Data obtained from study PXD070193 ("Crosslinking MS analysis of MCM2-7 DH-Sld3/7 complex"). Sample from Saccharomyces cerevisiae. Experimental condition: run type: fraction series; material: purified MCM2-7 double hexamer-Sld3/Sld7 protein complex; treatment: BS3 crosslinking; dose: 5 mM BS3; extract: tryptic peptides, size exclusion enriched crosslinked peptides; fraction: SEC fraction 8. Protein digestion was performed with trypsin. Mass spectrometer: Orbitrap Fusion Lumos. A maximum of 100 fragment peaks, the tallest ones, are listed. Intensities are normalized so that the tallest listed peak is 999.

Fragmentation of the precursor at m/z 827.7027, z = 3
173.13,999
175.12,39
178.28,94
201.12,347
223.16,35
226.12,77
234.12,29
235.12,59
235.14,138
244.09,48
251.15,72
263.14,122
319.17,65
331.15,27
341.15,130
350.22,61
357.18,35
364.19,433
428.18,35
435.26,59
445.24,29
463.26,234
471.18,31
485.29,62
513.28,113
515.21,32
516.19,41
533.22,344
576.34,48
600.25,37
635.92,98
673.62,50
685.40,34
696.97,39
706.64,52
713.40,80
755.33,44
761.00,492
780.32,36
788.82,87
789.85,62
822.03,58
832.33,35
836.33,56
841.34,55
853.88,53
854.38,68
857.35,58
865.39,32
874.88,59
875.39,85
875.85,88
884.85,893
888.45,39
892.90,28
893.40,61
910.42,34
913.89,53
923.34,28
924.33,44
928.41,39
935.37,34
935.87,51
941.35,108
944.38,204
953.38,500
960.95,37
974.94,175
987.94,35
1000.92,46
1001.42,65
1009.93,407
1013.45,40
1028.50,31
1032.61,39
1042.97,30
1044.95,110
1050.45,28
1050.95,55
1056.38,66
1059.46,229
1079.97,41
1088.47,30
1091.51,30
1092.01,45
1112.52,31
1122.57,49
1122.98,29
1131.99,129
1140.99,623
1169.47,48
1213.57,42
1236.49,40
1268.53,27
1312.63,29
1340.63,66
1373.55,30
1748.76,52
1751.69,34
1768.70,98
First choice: unknown